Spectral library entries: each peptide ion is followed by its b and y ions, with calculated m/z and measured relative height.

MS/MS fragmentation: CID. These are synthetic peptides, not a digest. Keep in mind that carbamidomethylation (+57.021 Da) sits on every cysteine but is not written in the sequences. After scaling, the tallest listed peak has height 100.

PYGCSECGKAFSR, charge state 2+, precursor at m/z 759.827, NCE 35
pico m/z 261.12, int. 9 <b2+>
pico m/z 262.15, int. 7 <y2+>
pico m/z 318.14, int. 7 <b3+>
pico m/z 333.19, int. 2 <y6++>
pico m/z 409.22, int. 15 <y3+>
pico m/z 413.21, int. 2 <y7++>
pico m/z 477.73, int. 1 <y8++>
pico m/z 478.18, int. 12 <b4+>
pico m/z 480.26, int. 43 <y4+>
pico m/z 520.20, int. 1 <b9++>
pico m/z 521.24, int. 10 <y9++>
pico m/z 565.21, int. 2 <b5+>
pico m/z 601.26, int. 17 <y10++>
pico m/z 608.35, int. 10 <y5+>
pico m/z 629.77, int. 100 <y11++>
pico m/z 665.37, int. 30 <y6+>
pico m/z 672.77, int. 2 <b12++>
pico m/z 694.25, int. 17 <b6+>
pico m/z 711.30, int. 70 <y12++>
pico m/z 825.40, int. 38 <y7+>
pico m/z 854.28, int. 7 <b7+>
pico m/z 954.45, int. 23 <y8+>
pico m/z 1039.40, int. 20 <b9+>
pico m/z 1041.48, int. 36 <y9+>
pico m/z 1110.43, int. 10 <b10+>
pico m/z 1201.51, int. 10 <y10+>
pico m/z 1257.50, int. 9 <b11+>
pico m/z 1258.53, int. 44 <y11+>
pico m/z 1344.53, int. 5 <b12+>
pico m/z 1421.59, int. 3 <y12+>

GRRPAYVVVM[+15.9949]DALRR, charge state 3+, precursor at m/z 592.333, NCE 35
pico m/z 166.11, int. 1 <y2++>
pico m/z 175.12, int. 19 <y1+>
pico m/z 214.13, int. 5 <b2+>
pico m/z 234.15, int. 1 <b4++>
pico m/z 258.17, int. 27 <y4++>
pico m/z 269.66, int. 1 <b5++>
pico m/z 315.69, int. 1 <y5++>
pico m/z 331.22, int. 1 <y2+>
pico m/z 351.20, int. 4 <b6++>
pico m/z 370.23, int. 6 <b3+>
pico m/z 389.21, int. 1 <y6++>
pico m/z 400.73, int. 6 <b7++>
pico m/z 444.30, int. 3 <y3+>
pico m/z 450.26, int. 11 <b8++>
pico m/z 467.28, int. 1 <b4+>
pico m/z 488.27, int. 4 <y8++>
pico m/z 499.80, int. 16 <b9++>
pico m/z 515.34, int. 20 <y4+>
pico m/z 538.32, int. 8 <b5+>
pico m/z 573.32, int. 16 <b10++>
pico m/z 619.34, int. 1 <y10++>
pico m/z 630.83, int. 46 <b11++>
pico m/z 654.86, int. 2 <y11++>
pico m/z 666.35, int. 3 <b12++>
pico m/z 701.38, int. 4 <b6+>
pico m/z 703.38, int. 25 <y12++>
pico m/z 722.89, int. 8 <b13++>
pico m/z 781.44, int. 20 <y13++>
pico m/z 800.94, int. 100 <b14++>
pico m/z 859.49, int. 3 <y14++>
pico m/z 876.47, int. 1 <y7+>
pico m/z 899.52, int. 2 <b8+>
pico m/z 975.54, int. 1 <y8+>
pico m/z 998.59, int. 1 <b9+>
pico m/z 1074.61, int. 1 <y9+>
pico m/z 1145.62, int. 1 <b10+>
pico m/z 1260.65, int. 3 <b11+>
pico m/z 1444.77, int. 1 <b13+>

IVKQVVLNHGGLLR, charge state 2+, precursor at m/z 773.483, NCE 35
pico m/z 288.20, int. 3 <y2+>
pico m/z 341.25, int. 2 <b3+>
pico m/z 401.29, int. 2 <y3+>
pico m/z 440.26, int. 3 <y8++>
pico m/z 458.31, int. 5 <y4+>
pico m/z 469.31, int. 13 <b4+>
pico m/z 515.33, int. 20 <y5+>
pico m/z 516.32, int. 3 <b9++>
pico m/z 539.33, int. 3 <y10++>
pico m/z 568.38, int. 16 <b5+>
pico m/z 573.34, int. 4 <b11++>
pico m/z 603.36, int. 8 <y11++>
pico m/z 629.89, int. 1 <b12++>
pico m/z 652.39, int. 20 <y6+>
pico m/z 667.41, int. 100 <y12++>
pico m/z 667.45, int. 100 <b6+>
pico m/z 686.43, int. 4 <b13++>
pico m/z 716.94, int. 13 <y13++>
pico m/z 766.43, int. 15 <y7+>
pico m/z 780.53, int. 2 <b7+>
pico m/z 879.52, int. 38 <y8+>
pico m/z 894.58, int. 7 <b8+>
pico m/z 978.58, int. 56 <y9+>
pico m/z 1031.64, int. 14 <b9+>
pico m/z 1077.65, int. 35 <y10+>
pico m/z 1088.66, int. 3 <b10+>
pico m/z 1145.68, int. 2 <b11+>
pico m/z 1205.71, int. 22 <y11+>
pico m/z 1258.76, int. 3 <b12+>
pico m/z 1333.81, int. 3 <y12+>
pico m/z 1371.85, int. 10 <b13+>

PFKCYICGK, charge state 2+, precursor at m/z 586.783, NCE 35
pico m/z 204.13, int. 5 <y2+>
pico m/z 239.13, int. 1 <y4++>
pico m/z 245.13, int. 18 <b2+>
pico m/z 267.13, int. 1 <b4++>
pico m/z 364.16, int. 25 <y3+>
pico m/z 373.22, int. 12 <b3+>
pico m/z 405.20, int. 1 <b6++>
pico m/z 464.72, int. 46 <y7++>
pico m/z 477.25, int. 14 <y4+>
pico m/z 485.22, int. 1 <b7++>
pico m/z 513.73, int. 2 <b8++>
pico m/z 533.25, int. 12 <b4+>
pico m/z 538.26, int. 46 <y8++>
pico m/z 640.31, int. 28 <y5+>
pico m/z 696.32, int. 7 <b5+>
pico m/z 800.34, int. 100 <y6+>
pico m/z 809.40, int. 22 <b6+>
pico m/z 928.44, int. 71 <y7+>
pico m/z 969.43, int. 12 <b7+>
pico m/z 1026.45, int. 6 <b8+>
pico m/z 1075.51, int. 12 <y8+>

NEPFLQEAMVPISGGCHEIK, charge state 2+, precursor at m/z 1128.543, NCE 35
pico m/z 341.15, int. 1 <b3+>
pico m/z 389.24, int. 1 <y3+>
pico m/z 488.21, int. 1 <b4+>
pico m/z 526.30, int. 1 <y4+>
pico m/z 549.27, int. 1 <y10++>
pico m/z 601.30, int. 2 <b5+>
pico m/z 664.33, int. 1 <y12++>
pico m/z 686.33, int. 3 <y5+>
pico m/z 729.36, int. 3 <b6+>
pico m/z 743.35, int. 1 <y6+>
pico m/z 764.37, int. 1 <y14++>
pico m/z 800.37, int. 4 <y7+>
pico m/z 828.40, int. 1 <y15++>
pico m/z 858.40, int. 3 <b7+>
pico m/z 887.40, int. 8 <y8+>
pico m/z 929.44, int. 4 <b8+>
pico m/z 934.43, int. 1 <b17++>
pico m/z 958.47, int. 1 <y17++>
pico m/z 998.95, int. 3 <b18++>
pico m/z 1000.49, int. 3 <y9+>
pico m/z 1007.00, int. 32 <y18++>
pico m/z 1055.49, int. 4 <b19++>
pico m/z 1060.48, int. 8 <b9+>
pico m/z 1071.52, int. 1 <y19++>
pico m/z 1097.54, int. 100 <y10+>
pico m/z 1159.55, int. 16 <b10+>
pico m/z 1196.61, int. 14 <y11+>
pico m/z 1327.65, int. 7 <y12+>
pico m/z 1369.68, int. 3 <b12+>
pico m/z 1398.69, int. 8 <y13+>
pico m/z 1456.71, int. 1 <b13+>
pico m/z 1513.74, int. 1 <b14+>
pico m/z 1527.73, int. 7 <y14+>
pico m/z 1570.76, int. 1 <b15+>
pico m/z 1655.79, int. 2 <y15+>
pico m/z 1730.79, int. 1 <b16+>
pico m/z 1768.87, int. 1 <y16+>
pico m/z 1867.85, int. 1 <b17+>
pico m/z 1915.94, int. 1 <y17+>
pico m/z 1996.89, int. 1 <b18+>

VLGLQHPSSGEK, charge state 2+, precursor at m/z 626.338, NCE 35
pico m/z 213.16, int. 9 <b2+>
pico m/z 270.18, int. 18 <b3+>
pico m/z 276.16, int. 4 <y2+>
pico m/z 333.18, int. 2 <y3+>
pico m/z 371.18, int. 2 <y7++>
pico m/z 373.22, int. 1 <b7++>
pico m/z 383.27, int. 8 <b4+>
pico m/z 416.74, int. 1 <b8++>
pico m/z 420.21, int. 4 <y4+>
pico m/z 435.21, int. 3 <y8++>
pico m/z 460.25, int. 1 <b9++>
pico m/z 491.75, int. 12 <y9++>
pico m/z 507.24, int. 10 <y5+>
pico m/z 511.32, int. 21 <b5+>
pico m/z 520.26, int. 93 <y10++>
pico m/z 553.29, int. 2 <b11++>
pico m/z 576.80, int. 50 <y11++>
pico m/z 604.29, int. 100 <y6+>
pico m/z 648.38, int. 45 <b6+>
pico m/z 741.35, int. 51 <y7+>
pico m/z 745.44, int. 2 <b7+>
pico m/z 832.47, int. 2 <b8+>
pico m/z 869.41, int. 32 <y8+>
pico m/z 919.50, int. 3 <b9+>
pico m/z 976.52, int. 4 <b10+>
pico m/z 982.50, int. 4 <y9+>
pico m/z 1039.52, int. 50 <y10+>
pico m/z 1105.56, int. 17 <b11+>
pico m/z 1152.60, int. 1 <y11+>

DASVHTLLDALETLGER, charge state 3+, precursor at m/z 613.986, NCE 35
pico m/z 175.12, int. 2 <y1+>
pico m/z 187.07, int. 1 <b2+>
pico m/z 274.10, int. 1 <b3+>
pico m/z 288.16, int. 1 <y5++>
pico m/z 304.16, int. 11 <y2+>
pico m/z 306.14, int. 1 <b6++>
pico m/z 352.68, int. 1 <y6++>
pico m/z 361.18, int. 100 <y3+>
pico m/z 373.17, int. 1 <b4+>
pico m/z 409.22, int. 4 <y7++>
pico m/z 419.23, int. 2 <b8++>
pico m/z 444.74, int. 2 <y8++>
pico m/z 474.27, int. 26 <y4+>
pico m/z 476.74, int. 4 <b9++>
pico m/z 502.26, int. 2 <y9++>
pico m/z 510.23, int. 3 <b5+>
pico m/z 512.26, int. 28 <b10++>
pico m/z 558.80, int. 2 <y10++>
pico m/z 568.80, int. 59 <b11++>
pico m/z 575.31, int. 37 <y5+>
pico m/z 633.32, int. 23 <b12++>
pico m/z 665.86, int. 3 <y12++>
pico m/z 683.85, int. 40 <b13++>
pico m/z 704.36, int. 40 <y6+>
pico m/z 724.36, int. 3 <b7+>
pico m/z 734.39, int. 1 <y13++>
pico m/z 740.39, int. 69 <b14++>
pico m/z 768.90, int. 20 <b15++>
pico m/z 783.93, int. 1 <y14++>
pico m/z 817.44, int. 7 <y7+>
pico m/z 827.44, int. 2 <y15++>
pico m/z 837.45, int. 5 <b8+>
pico m/z 862.96, int. 1 <y16++>
pico m/z 888.48, int. 1 <y8+>
pico m/z 952.47, int. 5 <b9+>
pico m/z 1003.51, int. 1 <y9+>
pico m/z 1023.51, int. 20 <b10+>
pico m/z 1116.59, int. 1 <y10+>
pico m/z 1136.59, int. 4 <b11+>
pico m/z 1265.64, int. 1 <b12+>
pico m/z 1366.68, int. 1 <b13+>
pico m/z 1479.77, int. 1 <b14+>

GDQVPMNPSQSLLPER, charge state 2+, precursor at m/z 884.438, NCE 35
pico m/z 301.11, int. 6 <b3+>
pico m/z 304.16, int. 1 <y2+>
pico m/z 400.18, int. 13 <b4+>
pico m/z 401.21, int. 46 <y3+>
pico m/z 465.26, int. 1 <y8++>
pico m/z 497.24, int. 1 <b5+>
pico m/z 514.30, int. 12 <y4+>
pico m/z 570.80, int. 1 <y10++>
pico m/z 627.38, int. 2 <y5+>
pico m/z 628.28, int. 4 <b6+>
pico m/z 636.32, int. 2 <y11++>
pico m/z 684.85, int. 27 <y12++>
pico m/z 714.41, int. 7 <y6+>
pico m/z 734.38, int. 4 <y13++>
pico m/z 742.32, int. 10 <b7+>
pico m/z 798.41, int. 4 <y14++>
pico m/z 839.37, int. 1 <b8+>
pico m/z 842.47, int. 2 <y7+>
pico m/z 926.40, int. 1 <b9+>
pico m/z 929.51, int. 1 <y8+>
pico m/z 1026.56, int. 24 <y9+>
pico m/z 1054.46, int. 4 <b10+>
pico m/z 1140.60, int. 8 <y10+>
pico m/z 1141.49, int. 6 <b11+>
pico m/z 1254.58, int. 6 <b12+>
pico m/z 1271.64, int. 2 <y11+>
pico m/z 1367.66, int. 43 <b13+>
pico m/z 1368.69, int. 100 <y12+>
pico m/z 1464.72, int. 1 <b14+>
pico m/z 1467.76, int. 1 <y13+>
pico m/z 1593.76, int. 1 <b15+>
pico m/z 1595.82, int. 1 <y14+>

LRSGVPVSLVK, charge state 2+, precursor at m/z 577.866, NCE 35
pico m/z 246.18, int. 23 <y2+>
pico m/z 257.16, int. 1 <b5++>
pico m/z 270.19, int. 7 <b2+>
pico m/z 305.69, int. 3 <b6++>
pico m/z 321.71, int. 1 <y6++>
pico m/z 355.22, int. 2 <b7++>
pico m/z 357.22, int. 3 <b3+>
pico m/z 359.27, int. 9 <y3+>
pico m/z 371.25, int. 1 <y7++>
pico m/z 398.74, int. 19 <b8++>
pico m/z 414.25, int. 1 <b4+>
pico m/z 443.27, int. 1 <y9++>
pico m/z 446.30, int. 54 <y4+>
pico m/z 455.28, int. 22 <b9++>
pico m/z 504.81, int. 6 <b10++>
pico m/z 513.31, int. 41 <b5+>
pico m/z 521.32, int. 3 <y10++>
pico m/z 545.37, int. 3 <y5+>
pico m/z 610.37, int. 1 <b6+>
pico m/z 642.42, int. 33 <y6+>
pico m/z 709.44, int. 25 <b7+>
pico m/z 741.49, int. 1 <y7+>
pico m/z 796.47, int. 36 <b8+>
pico m/z 798.51, int. 5 <y8+>
pico m/z 885.54, int. 23 <y9+>
pico m/z 909.55, int. 100 <b9+>
pico m/z 1008.62, int. 92 <b10+>
pico m/z 1041.64, int. 1 <y10+>

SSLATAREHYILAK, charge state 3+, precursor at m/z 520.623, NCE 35
pico m/z 147.11, int. 1 <y1+>
pico m/z 166.12, int. 1 <y3++>
pico m/z 175.07, int. 5 <b2+>
pico m/z 218.15, int. 1 <y2+>
pico m/z 288.16, int. 3 <b3+>
pico m/z 331.23, int. 2 <y3+>
pico m/z 344.19, int. 1 <b7++>
pico m/z 359.19, int. 3 <b4+>
pico m/z 372.72, int. 1 <y6++>
pico m/z 437.25, int. 1 <y7++>
pico m/z 444.32, int. 3 <y4+>
pico m/z 460.24, int. 1 <b5+>
pico m/z 477.24, int. 6 <b9++>
pico m/z 531.28, int. 1 <b6+>
pico m/z 550.81, int. 11 <y9++>
pico m/z 601.34, int. 47 <y10++>
pico m/z 607.38, int. 5 <y5+>
pico m/z 615.32, int. 4 <b11++>
pico m/z 636.86, int. 100 <y11++>
pico m/z 671.86, int. 7 <b12++>
pico m/z 687.38, int. 1 <b7+>
pico m/z 693.40, int. 82 <y12++>
pico m/z 707.38, int. 6 <b13++>
pico m/z 736.91, int. 9 <y13++>
pico m/z 744.44, int. 1 <y6+>
pico m/z 816.42, int. 1 <b8+>
pico m/z 873.48, int. 1 <y7+>
pico m/z 953.48, int. 1 <b9+>
pico m/z 1116.54, int. 1 <b10+>

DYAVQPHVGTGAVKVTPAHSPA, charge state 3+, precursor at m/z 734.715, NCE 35
pico m/z 274.14, int. 3 <y3+>
pico m/z 279.10, int. 16 <b2+>
pico m/z 290.15, int. 1 <y6++>
pico m/z 350.13, int. 31 <b3+>
pico m/z 390.21, int. 1 <y8++>
pico m/z 406.19, int. 1 <b7++>
pico m/z 411.20, int. 1 <y4+>
pico m/z 449.20, int. 17 <b4+>
pico m/z 454.25, int. 1 <y9++>
pico m/z 455.72, int. 1 <b8++>
pico m/z 482.24, int. 1 <y5+>
pico m/z 484.24, int. 1 <b9++>
pico m/z 503.79, int. 1 <y10++>
pico m/z 534.76, int. 1 <b10++>
pico m/z 539.31, int. 2 <y11++>
pico m/z 563.27, int. 1 <b11++>
pico m/z 577.26, int. 7 <b5+>
pico m/z 579.29, int. 16 <y6+>
pico m/z 618.34, int. 9 <y13++>
pico m/z 646.85, int. 7 <y14++>
pico m/z 648.32, int. 2 <b13++>
pico m/z 674.31, int. 3 <b6+>
pico m/z 680.34, int. 10 <y7+>
pico m/z 696.39, int. 29 <y15++>
pico m/z 712.37, int. 9 <b14++>
pico m/z 761.90, int. 5 <b15++>
pico m/z 764.92, int. 12 <y16++>
pico m/z 779.40, int. 4 <y8+>
pico m/z 811.37, int. 3 <b7+>
pico m/z 812.43, int. 8 <b16++>
pico m/z 813.44, int. 100 <y17++>
pico m/z 860.95, int. 8 <b17++>
pico m/z 877.47, int. 25 <y18++>
pico m/z 896.47, int. 5 <b18++>
pico m/z 907.50, int. 6 <y9+>
pico m/z 910.44, int. 6 <b8+>
pico m/z 927.01, int. 18 <y19++>
pico m/z 962.52, int. 14 <y20++>
pico m/z 965.00, int. 23 <b19++>
pico m/z 967.46, int. 1 <b9+>
pico m/z 1006.57, int. 1 <y10+>
pico m/z 1008.52, int. 67 <b20++>
pico m/z 1068.51, int. 1 <b10+>
pico m/z 1077.61, int. 1 <y11+>
pico m/z 1125.53, int. 1 <b11+>
pico m/z 1134.63, int. 1 <y12+>
pico m/z 1196.57, int. 2 <b12+>
pico m/z 1235.67, int. 1 <y13+>
pico m/z 1292.70, int. 1 <y14+>
pico m/z 1295.64, int. 3 <b13+>
pico m/z 1391.76, int. 1 <y15+>
pico m/z 1423.73, int. 1 <b14+>
pico m/z 1522.80, int. 1 <b15+>
pico m/z 1528.82, int. 1 <y16+>
pico m/z 1623.85, int. 1 <b16+>
pico m/z 1625.88, int. 1 <y17+>
pico m/z 1791.94, int. 1 <b18+>

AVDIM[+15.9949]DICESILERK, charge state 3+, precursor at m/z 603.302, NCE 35
pico m/z 171.11, int. 1 <b2+>
pico m/z 273.17, int. 1 <y4++>
pico m/z 286.14, int. 2 <b3+>
pico m/z 303.21, int. 1 <y2+>
pico m/z 329.72, int. 1 <y5++>
pico m/z 373.23, int. 1 <y6++>
pico m/z 399.22, int. 1 <b4+>
pico m/z 432.26, int. 1 <y3+>
pico m/z 437.75, int. 1 <y7++>
pico m/z 517.77, int. 1 <y8++>
pico m/z 545.34, int. 1 <y4+>
pico m/z 574.31, int. 1 <y9++>
pico m/z 631.82, int. 2 <y10++>
pico m/z 658.42, int. 1 <y5+>
pico m/z 661.29, int. 1 <b6+>
pico m/z 705.34, int. 8 <y11++>
pico m/z 745.46, int. 1 <y6+>
pico m/z 761.88, int. 9 <y12++>
pico m/z 774.37, int. 1 <b7+>
pico m/z 819.40, int. 100 <y13++>
pico m/z 831.40, int. 1 <b14++>
pico m/z 868.93, int. 1 <y14++>
pico m/z 934.40, int. 1 <b8+>
pico m/z 1034.53, int. 1 <y8+>
pico m/z 1063.44, int. 1 <b9+>
pico m/z 1147.61, int. 1 <y9+>
pico m/z 1150.48, int. 1 <b10+>
pico m/z 1262.64, int. 1 <y10+>
pico m/z 1263.56, int. 1 <b11+>

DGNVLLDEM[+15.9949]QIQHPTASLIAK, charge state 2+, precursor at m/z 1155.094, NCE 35
pico m/z 331.23, int. 1 <y3+>
pico m/z 386.17, int. 4 <b4+>
pico m/z 444.32, int. 7 <y4+>
pico m/z 499.25, int. 5 <b5+>
pico m/z 531.35, int. 19 <y5+>
pico m/z 533.31, int. 2 <y10++>
pico m/z 589.85, int. 2 <y11++>
pico m/z 602.39, int. 6 <y6+>
pico m/z 612.34, int. 13 <b6+>
pico m/z 703.43, int. 5 <y7+>
pico m/z 727.36, int. 11 <b7+>
pico m/z 727.40, int. 11 <y13++>
pico m/z 800.49, int. 100 <y8+>
pico m/z 854.40, int. 3 <b15++>
pico m/z 856.40, int. 3 <b8+>
pico m/z 937.55, int. 62 <y9+>
pico m/z 962.51, int. 7 <y17++>
pico m/z 1003.44, int. 6 <b9+>
pico m/z 1012.05, int. 1 <y18++>
pico m/z 1069.07, int. 3 <y19++>
pico m/z 1131.50, int. 9 <b10+>
pico m/z 1178.69, int. 5 <y11+>
pico m/z 1372.64, int. 1 <b12+>
pico m/z 1453.78, int. 1 <y13+>
pico m/z 1509.70, int. 1 <b13+>